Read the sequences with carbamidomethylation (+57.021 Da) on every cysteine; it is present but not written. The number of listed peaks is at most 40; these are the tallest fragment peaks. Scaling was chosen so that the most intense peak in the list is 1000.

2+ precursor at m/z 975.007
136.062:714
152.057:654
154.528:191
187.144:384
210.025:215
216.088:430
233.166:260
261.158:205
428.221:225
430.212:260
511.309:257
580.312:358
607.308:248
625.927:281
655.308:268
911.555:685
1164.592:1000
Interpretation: MINALEIPTEGTVYVNGK
Certainty: 60%
Observed mass: 1947.999 Da
Fragment assignments:
* 580.312 = y5
* 1164.592 = y11
* 430.212 = b4
* 655.308 = b6-NH3

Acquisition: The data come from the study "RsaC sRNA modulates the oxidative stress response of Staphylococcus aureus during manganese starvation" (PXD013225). Source organism: Staphylococcus aureus. Sample details: material: cytoplasmic proteins; method: label-free nanoLC-MS/MS. Proteins were subjected to digestion with trypsin.